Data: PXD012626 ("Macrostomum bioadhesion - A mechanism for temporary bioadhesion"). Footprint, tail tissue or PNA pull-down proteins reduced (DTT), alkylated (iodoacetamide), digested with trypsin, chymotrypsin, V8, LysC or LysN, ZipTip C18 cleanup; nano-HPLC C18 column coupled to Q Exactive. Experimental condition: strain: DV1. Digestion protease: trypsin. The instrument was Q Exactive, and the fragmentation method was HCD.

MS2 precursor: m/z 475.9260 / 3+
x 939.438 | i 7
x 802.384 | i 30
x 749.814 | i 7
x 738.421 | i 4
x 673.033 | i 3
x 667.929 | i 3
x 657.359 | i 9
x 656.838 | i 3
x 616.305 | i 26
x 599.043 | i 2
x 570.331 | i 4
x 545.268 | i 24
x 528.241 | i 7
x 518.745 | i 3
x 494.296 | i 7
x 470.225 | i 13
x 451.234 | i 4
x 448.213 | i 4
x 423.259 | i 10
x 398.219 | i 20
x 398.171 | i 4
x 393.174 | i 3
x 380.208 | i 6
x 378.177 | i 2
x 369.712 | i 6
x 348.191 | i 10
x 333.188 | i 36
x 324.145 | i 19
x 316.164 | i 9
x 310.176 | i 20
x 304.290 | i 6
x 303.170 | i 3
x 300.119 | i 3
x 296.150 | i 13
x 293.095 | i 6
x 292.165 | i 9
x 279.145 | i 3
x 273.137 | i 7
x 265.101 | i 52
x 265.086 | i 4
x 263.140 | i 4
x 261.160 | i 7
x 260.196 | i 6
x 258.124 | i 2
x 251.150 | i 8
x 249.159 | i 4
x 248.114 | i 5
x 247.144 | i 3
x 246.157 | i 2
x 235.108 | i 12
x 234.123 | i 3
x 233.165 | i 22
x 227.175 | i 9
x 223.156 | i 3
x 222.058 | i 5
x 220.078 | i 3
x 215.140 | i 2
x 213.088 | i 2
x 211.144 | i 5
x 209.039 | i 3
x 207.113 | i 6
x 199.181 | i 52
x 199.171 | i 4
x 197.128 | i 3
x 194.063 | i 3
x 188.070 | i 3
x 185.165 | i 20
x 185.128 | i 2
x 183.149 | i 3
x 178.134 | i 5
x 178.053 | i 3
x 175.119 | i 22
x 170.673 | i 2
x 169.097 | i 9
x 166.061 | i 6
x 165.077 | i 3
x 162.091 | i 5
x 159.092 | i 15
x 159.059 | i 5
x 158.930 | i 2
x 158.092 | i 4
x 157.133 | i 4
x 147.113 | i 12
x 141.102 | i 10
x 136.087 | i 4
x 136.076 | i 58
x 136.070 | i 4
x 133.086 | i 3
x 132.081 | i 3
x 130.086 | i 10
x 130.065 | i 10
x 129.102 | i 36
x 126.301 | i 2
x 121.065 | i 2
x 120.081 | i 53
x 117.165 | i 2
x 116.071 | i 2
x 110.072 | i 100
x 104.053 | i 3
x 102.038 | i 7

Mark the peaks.
y1 +R (175.119); y2 +A (246.157); y3 +S (333.188); y4 +D (448.213); y5 +P (545.268); y5^2+ (273.137); y6 +A (616.305); y7 +W (802.384); y8 +H (939.438); y8^2+ (470.225); y11^2+ +LFI (656.838); b2 +LL (227.175); y1-NH3 (158.092); y3-NH3 (316.164); y5-NH3 (528.241); a2 (199.181); int AP-CO (141.102); int AP (169.097); int PD (213.088); int IH-CO (223.156); int LF-CO (233.165); int IH (251.150); int WA (258.124); int LF (261.160); int HW-CO (296.150); int PDS (300.119); int HW (324.145); int FIH (398.219); Imm-H (110.072); Imm-F (120.081); Imm-W (159.092)

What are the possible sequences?
  LLFIHWAPDSAR, firm, 99%